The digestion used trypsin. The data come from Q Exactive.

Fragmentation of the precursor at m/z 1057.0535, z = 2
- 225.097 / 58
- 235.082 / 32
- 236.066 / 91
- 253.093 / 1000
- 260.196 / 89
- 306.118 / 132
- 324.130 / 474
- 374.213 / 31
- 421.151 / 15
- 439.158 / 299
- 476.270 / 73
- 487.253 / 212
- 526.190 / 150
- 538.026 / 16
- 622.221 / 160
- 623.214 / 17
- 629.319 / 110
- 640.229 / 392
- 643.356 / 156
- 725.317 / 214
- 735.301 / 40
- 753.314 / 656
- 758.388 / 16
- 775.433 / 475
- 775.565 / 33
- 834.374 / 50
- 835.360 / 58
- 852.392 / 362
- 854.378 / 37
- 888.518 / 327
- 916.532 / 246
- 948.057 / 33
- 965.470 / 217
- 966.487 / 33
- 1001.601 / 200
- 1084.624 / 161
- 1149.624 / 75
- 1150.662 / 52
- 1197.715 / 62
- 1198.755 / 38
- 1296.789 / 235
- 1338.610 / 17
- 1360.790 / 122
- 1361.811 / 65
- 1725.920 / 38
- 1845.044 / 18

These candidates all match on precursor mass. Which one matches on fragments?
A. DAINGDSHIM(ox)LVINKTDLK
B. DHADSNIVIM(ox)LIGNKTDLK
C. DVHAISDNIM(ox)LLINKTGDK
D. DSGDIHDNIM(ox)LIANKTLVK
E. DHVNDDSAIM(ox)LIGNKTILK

Answer B: DHADSNIVIM(ox)LIGNKTDLK.

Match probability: 0.99
Labelled peaks: {"a2": 225.097, "b2-H2O": 235.082, "b2": 253.093, "y2": 260.196, "b3-H2O": 306.118, "b3": 324.130, "int. IM(ox)L": 374.213, "b4-H2O": 421.151, "b4": 439.158, "y4": 476.270, "b5": 526.190, "b6-H2O": 622.221, "b6-NH3": 623.214, "b6": 640.229, "a7": 725.317, "b7-H2O": 735.301, "b7": 753.314, "y7": 775.433, "b8-H2O": 834.374, "b8-NH3": 835.360, "b8": 852.392, "y8": 888.518, "b9": 965.470, "y9": 1001.601, "y11-CH4SO": 1197.715, "y12-CH4SO": 1296.789, "y12": 1360.790}